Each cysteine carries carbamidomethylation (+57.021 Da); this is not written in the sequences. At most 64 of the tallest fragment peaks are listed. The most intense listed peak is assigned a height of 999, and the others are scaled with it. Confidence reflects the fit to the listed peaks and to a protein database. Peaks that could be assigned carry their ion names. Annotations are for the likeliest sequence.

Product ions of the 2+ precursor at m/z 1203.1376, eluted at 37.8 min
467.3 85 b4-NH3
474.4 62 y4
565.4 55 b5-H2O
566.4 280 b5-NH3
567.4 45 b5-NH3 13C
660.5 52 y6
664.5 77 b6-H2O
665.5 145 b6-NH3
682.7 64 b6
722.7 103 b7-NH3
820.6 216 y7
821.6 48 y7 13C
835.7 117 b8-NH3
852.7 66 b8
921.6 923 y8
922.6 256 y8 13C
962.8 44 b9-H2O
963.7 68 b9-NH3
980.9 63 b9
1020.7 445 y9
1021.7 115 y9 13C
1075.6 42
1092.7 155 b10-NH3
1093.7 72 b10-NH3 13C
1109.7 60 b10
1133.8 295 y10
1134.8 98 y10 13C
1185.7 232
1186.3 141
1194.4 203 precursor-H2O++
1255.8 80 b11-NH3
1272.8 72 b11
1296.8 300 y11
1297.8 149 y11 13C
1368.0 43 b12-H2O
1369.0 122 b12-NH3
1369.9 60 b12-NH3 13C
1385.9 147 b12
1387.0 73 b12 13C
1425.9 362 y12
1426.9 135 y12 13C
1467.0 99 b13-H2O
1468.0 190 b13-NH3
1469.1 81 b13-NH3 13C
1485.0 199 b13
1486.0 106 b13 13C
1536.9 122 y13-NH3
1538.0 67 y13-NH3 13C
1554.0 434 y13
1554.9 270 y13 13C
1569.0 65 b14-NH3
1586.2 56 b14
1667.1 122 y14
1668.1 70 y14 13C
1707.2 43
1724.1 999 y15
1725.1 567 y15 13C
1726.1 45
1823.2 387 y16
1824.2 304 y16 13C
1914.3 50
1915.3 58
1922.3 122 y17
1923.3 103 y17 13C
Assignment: QQVQVVGLQEYLVTCADDVIK
Confidence in the match: near certain, 99%
Modifications: only the fixed ones
Molecular formula: C105H173N27O35S
Monoisotopic mass: 2404.2308 Da
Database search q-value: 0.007
Source protein: Kinesin-like protein KIF2C (Kif2c, Q922S8)
Species: Mus musculus

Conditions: The study's record names Sus scrofa and Mus musculus. The sample: material: purified KIF2C-tubulin complex; treatment: crosslinked with EDC; extract: tryptic digest. Enzyme: trypsin. The measurements used LTQ Orbitrap as the mass spectrometer and CID for fragmentation. Low-resolution MS/MS; allow 0.5 m/z on fragment masses.